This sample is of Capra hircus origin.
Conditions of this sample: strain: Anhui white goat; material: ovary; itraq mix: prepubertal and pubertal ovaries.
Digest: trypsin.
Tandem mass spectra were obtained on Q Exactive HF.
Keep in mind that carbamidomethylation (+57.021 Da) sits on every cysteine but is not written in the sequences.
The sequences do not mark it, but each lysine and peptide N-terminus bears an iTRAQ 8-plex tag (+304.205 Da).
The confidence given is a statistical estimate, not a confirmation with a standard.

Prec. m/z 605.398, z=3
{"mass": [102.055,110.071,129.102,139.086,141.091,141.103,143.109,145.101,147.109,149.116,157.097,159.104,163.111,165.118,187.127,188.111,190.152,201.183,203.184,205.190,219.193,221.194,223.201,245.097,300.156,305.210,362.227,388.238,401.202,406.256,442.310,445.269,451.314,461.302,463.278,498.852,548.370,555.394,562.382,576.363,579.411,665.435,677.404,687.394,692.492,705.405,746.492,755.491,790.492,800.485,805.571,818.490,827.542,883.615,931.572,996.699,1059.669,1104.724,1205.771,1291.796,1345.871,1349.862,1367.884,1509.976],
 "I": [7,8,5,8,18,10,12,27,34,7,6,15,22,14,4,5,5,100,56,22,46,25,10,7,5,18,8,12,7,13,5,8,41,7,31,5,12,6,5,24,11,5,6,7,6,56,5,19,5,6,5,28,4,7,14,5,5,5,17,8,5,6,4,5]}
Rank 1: TGIEIIKK (99%)
Explained intensity: 33%; Bond coverage: 7 of 7; Stretches of unproven order: none
Assigned peaks: imm E = 102.055 | int. GIE = 300.156 | whole tag = 305.210 | b1 = 406.256 | y2(2+) = 442.310 | b2-H2O = 445.269 | y1 = 451.314 | b2 = 463.278 | y3(2+) = 498.852 | a3 = 548.370 | y4(2+) = 555.394 | b3 = 576.363 | b4-H2O = 687.394 | b4 = 705.405 | a5 = 790.492 | b5-H2O = 800.485 | b5 = 818.490 | y2 = 883.615 | b6 = 931.572 | y3 = 996.699